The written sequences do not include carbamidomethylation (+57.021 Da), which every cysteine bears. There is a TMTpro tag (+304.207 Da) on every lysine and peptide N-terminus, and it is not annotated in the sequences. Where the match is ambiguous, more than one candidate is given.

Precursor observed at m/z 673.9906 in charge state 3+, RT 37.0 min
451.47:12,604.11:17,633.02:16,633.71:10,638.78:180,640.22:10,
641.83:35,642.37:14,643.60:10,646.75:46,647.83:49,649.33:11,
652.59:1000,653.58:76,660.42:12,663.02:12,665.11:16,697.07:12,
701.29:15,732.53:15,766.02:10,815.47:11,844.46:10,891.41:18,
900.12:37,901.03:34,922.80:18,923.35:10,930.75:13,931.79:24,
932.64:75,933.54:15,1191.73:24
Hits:
  RM[Oxidation]EFTSSCPNVSER - very likely, 90%
Theoretical neutral mass: 2018.9475 Da | Bond coverage: 0 of 13 | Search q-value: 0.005 | From protein: Beta-crystallin A1 (Cryba1, P02525) | Residues: 28-41 | Measured neutral mass: 2018.950 Da
Interpreted peaks: none made

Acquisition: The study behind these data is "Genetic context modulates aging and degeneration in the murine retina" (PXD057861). Material from Mus musculus was analysed. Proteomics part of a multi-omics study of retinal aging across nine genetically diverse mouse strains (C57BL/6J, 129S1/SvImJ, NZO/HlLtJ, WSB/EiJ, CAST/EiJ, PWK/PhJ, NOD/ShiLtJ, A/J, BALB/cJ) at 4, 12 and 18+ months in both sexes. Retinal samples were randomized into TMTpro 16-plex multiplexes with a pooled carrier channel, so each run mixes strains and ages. Conditions of this sample: material: retina; mixed conditions: nine mouse strains at 4, 12 and 18 months, both sexes, plus pooled carrier channel. The proteins underwent trypsin digestion. The instrument was Orbitrap Eclipse, and the fragmentation method was CID. Low-resolution MS/MS; allow 0.5 m/z on fragment masses.